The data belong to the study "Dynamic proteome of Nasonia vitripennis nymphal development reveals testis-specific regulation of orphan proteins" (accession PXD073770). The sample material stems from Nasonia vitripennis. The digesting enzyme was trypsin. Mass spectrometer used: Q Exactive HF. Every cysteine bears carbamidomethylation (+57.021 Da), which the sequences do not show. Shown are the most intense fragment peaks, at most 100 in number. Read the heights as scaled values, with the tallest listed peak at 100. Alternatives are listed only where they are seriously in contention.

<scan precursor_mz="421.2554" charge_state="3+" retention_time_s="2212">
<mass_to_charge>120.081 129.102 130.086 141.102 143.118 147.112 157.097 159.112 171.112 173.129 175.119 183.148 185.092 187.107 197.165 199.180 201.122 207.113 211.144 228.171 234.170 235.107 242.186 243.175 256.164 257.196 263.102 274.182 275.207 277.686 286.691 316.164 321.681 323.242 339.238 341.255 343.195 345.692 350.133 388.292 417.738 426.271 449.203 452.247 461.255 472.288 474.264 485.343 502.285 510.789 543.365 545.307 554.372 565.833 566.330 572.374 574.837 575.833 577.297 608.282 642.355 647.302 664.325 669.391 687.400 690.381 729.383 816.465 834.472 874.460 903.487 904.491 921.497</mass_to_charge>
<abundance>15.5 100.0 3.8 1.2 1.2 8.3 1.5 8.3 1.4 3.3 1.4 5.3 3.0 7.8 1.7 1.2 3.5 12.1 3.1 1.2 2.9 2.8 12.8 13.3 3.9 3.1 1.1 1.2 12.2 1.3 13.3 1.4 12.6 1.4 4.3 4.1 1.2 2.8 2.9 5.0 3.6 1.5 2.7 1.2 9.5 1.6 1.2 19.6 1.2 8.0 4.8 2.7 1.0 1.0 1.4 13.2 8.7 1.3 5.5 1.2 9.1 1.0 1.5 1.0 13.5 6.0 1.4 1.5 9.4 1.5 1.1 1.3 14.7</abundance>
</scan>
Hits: {"LKVSFDSPIKK": "very high, 99%"}
PTMs: none; Elemental formula: C59H100N14O16; Monoisotopic mass: 1260.7442 Da; Precursor error: +0.2 ppm; Share of listed intensity explained: 84%; Backbone bonds with an ion: 10 of 10; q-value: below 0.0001; Species: Nasonia vitripennis; Measured neutral mass: 1260.744 Da
Fragment assignments: 120.081: imm. F | 129.102: y1-H2O | 130.086: y1-NH3 | 147.112: y1 | 157.097: SP-CO internal | 159.112: VS-CO internal | 183.148: PI-CO internal | 185.092: SP internal | 187.107: VS internal | 207.113: SF-CO internal | 211.144: PI internal | 228.171: KV internal | 235.107: SF internal | 242.186: b2 | 243.175: y4^2+ | 257.196: y2-H2O | 263.102: FD internal | 275.207: y2 | 277.686: y5-H2O^2+ | 286.691: y5^2+ | 323.242: b3-H2O | 339.238: PIK internal | 341.255: b3 | 345.692: b6^2+ | 350.133: SFD internal | 388.292: y3 | 417.738: y7^2+ | 426.271: SPIK internal | 449.203: VSFD internal | 452.247: y8-H2O^2+ | 461.255: y8^2+ | 485.343: y4 | 510.789: y9^2+ | 565.833: y10-H2O^2+ | 566.330: y10-H2O^2+ isotope | 572.374: y5 | 574.837: y10^2+ | 669.391: y6-H2O | 687.400: y6 | 690.381: b6 | 816.465: y7-H2O | 834.472: y7 | 874.460: b8 | 903.487: y8-H2O | 921.497: y8